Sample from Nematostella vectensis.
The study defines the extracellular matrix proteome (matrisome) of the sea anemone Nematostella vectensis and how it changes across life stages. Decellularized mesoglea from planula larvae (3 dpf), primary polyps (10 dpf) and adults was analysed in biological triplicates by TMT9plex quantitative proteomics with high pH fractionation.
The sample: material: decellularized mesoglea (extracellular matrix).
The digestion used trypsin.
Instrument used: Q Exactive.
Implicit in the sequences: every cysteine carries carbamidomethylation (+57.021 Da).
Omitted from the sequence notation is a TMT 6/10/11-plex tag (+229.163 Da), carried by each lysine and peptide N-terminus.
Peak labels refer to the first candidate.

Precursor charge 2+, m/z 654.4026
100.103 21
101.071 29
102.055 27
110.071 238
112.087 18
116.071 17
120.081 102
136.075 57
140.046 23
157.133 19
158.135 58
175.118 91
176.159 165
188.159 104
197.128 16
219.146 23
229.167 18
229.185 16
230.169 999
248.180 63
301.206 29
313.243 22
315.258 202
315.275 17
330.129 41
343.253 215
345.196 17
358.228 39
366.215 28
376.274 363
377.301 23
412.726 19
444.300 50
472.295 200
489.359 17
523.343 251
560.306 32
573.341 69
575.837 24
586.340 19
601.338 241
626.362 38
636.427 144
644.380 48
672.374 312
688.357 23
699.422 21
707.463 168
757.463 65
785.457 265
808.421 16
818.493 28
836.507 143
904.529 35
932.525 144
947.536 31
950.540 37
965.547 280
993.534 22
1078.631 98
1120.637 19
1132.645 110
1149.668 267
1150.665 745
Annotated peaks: 376.274 [y1] | 523.343 [y2] | 636.427 [y3] | 707.463 [y4] | 836.507 [y5] | 965.547 [y6] | 343.253 [b1] | 472.295 [b2] | 601.338 [b3] | 672.374 [b4] | 785.457 [b5] | 932.525 [b6] | 818.493 [y5-H2O] | 947.536 [y6-H2O] | 315.258 [a1] | 444.300 [a2] | 573.341 [a3] | 644.380 [a4] | 757.463 [a5] | 904.529 [a6] | 330.129 [EEA internal] | 102.055 [immonium E] | 120.081 [immonium F] | 230.169 [intact tag]
Peptide call: IEEALFK
Assignment confidence: confident
Monoisotopic mass: 1306.7902 Da
Precursor mass error: +0.3 ppm
Bonds covered: 6 of 6
Protein match: Serine/threonine protein phosphatase 2A regulatory subunit (NEMVEDRAFT_v1g159439, A7RJB0)
Location: 368-374
Taxon: Nematostella vectensis
Observed mass: 1306.791 Da
Residues whose order the peaks leave open: none